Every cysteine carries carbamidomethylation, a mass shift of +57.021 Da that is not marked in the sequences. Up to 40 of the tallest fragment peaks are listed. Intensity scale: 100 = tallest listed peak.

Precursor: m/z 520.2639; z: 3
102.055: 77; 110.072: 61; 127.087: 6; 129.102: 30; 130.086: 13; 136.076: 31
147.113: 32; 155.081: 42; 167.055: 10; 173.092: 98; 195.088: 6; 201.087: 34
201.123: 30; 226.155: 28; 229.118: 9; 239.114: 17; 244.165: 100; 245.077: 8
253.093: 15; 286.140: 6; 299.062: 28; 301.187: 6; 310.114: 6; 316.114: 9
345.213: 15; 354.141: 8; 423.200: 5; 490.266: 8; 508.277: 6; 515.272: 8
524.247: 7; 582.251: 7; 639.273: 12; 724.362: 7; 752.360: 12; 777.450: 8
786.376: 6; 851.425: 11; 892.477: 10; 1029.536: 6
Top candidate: AEDITHN[Deamidated]GIVYTPK
Assignment confidence: 0.99
Elemental formula: C69H107N17O24; Error: +1.5 ppm; Intensity explained: 81%; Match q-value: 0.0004; Measured neutral mass: 1557.770 Da; Residues whose order the peaks leave open: A1-E2, I4-T5, G8-V10
Peaks accounted for: 147.113 [y1], 244.165 [y2], 345.213 [y3], 508.277 [y4], 777.450 [y7], 892.477 [y8], 1029.536 [y9], 515.272 [y9(2+)], 201.087 [b2], 316.114 [b3], 129.102 [y1-H2O], 130.086 [y1-NH3], 226.155 [y2-H2O], 490.266 [y4-H2O], 173.092 [a2], 201.123 [internal-DI-CO], 229.118 [internal-DI], 239.114 [internal-TH], 245.077 [internal-ED], 253.093 [internal-HN[Deamidated]], 286.140 [internal-N[Deamidated]GI], 310.114 [internal-HN[Deamidated]G], 354.141 [internal-THN[Deamidated]], 423.200 [internal-HN[Deamidated]GI], 102.055 [immonium E], 110.072 [immonium H], 136.076 [immonium Y]

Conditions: The sample is from Rattus norvegicus. Sample conditions: method: nanoLC-MS/MS, data-dependent acquisition, label-free. The peptides come from proteins digested with trypsin.